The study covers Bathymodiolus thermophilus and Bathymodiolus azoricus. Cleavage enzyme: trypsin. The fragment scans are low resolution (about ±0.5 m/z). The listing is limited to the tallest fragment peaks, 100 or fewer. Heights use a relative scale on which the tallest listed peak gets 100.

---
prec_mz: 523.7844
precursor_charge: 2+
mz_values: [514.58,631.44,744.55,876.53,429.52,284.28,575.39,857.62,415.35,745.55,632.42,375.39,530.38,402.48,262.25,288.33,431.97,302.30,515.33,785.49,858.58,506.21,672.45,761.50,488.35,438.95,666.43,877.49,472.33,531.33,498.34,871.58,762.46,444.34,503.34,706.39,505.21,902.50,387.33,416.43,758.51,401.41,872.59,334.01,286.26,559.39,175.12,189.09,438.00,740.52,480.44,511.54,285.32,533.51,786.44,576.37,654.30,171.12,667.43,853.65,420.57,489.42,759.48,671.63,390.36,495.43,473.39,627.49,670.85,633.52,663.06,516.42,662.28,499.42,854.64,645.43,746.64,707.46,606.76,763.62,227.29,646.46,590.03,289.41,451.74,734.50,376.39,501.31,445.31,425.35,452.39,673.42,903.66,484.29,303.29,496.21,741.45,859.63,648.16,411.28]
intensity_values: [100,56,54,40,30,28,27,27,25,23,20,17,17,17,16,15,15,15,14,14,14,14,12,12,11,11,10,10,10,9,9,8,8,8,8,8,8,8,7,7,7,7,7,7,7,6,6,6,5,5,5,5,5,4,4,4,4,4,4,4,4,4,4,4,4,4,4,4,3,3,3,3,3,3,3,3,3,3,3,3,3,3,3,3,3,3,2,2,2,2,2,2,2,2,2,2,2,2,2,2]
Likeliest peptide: GIDWSLISR 0.99
Elemental formula: C47H75N13O14
Monoisotopic mass: 1045.5556 Da
Precursor mass error: -1.3 ppm
Matched intensity: 35%
Cleavages seen: 7 of 8
Neutral mass: 1045.554 Da
Peak identities: 175.12 -> y1, 262.25 -> y2, 375.39 -> y3, 488.35 -> y4, 575.39 -> y5, 288.33 -> y5 2+, 761.50 -> y6, 876.53 -> y7, 438.95 -> y7 2+, 171.12 -> b2, 286.26 -> b3, 472.33 -> b4, 559.39 -> b5, 672.45 -> b6, 785.49 -> b7, 444.34 -> a4, 514.58 -> parent-H2O 2+, 376.39 -> y3 isotope, 473.39 -> b4 isotope, 489.42 -> y4 isotope, 576.37 -> y5 isotope, 673.42 -> b6 isotope, 786.44 -> b7 isotope, 877.49 -> y7 isotope